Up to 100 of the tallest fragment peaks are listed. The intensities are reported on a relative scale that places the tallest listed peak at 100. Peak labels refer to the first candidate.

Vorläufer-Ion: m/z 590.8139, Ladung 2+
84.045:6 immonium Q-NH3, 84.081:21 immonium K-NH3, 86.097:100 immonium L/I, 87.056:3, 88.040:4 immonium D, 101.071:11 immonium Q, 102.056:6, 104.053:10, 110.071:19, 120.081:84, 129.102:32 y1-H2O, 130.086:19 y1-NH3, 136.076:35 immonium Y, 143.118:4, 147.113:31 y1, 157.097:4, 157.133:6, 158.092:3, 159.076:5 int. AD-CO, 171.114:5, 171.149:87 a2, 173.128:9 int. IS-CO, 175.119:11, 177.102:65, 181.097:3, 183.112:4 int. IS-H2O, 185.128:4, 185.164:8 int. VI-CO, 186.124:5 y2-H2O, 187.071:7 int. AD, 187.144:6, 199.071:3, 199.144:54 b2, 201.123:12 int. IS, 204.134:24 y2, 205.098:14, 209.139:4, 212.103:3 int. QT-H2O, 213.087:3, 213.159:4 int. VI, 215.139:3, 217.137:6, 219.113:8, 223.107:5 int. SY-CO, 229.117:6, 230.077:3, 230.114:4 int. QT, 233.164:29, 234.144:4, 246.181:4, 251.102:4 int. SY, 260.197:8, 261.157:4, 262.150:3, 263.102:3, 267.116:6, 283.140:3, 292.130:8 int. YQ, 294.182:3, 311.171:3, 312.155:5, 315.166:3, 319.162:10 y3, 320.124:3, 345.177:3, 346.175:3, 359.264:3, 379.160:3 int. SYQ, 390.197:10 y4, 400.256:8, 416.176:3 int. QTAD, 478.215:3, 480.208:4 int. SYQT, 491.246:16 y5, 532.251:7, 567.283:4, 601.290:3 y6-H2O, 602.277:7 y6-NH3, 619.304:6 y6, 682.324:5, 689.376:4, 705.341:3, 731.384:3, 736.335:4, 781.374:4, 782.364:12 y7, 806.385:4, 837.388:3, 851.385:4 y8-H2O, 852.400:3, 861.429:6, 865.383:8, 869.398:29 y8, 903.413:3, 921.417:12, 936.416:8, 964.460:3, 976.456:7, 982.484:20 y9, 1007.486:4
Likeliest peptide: VVISYQTADGK [99%]
PTMs: none; Molecular formula: C52H85N13O18; Monoisotopic mass: 1179.6136 Da; Bond coverage: 9 of 10; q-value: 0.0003; Order taken from the database: none

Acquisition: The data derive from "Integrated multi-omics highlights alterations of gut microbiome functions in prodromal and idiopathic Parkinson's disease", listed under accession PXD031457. Recorded for this sample: organism: human gut metagenome; material: feces. Peptides were produced with trypsin as the protease. Instrument = Q Exactive HF.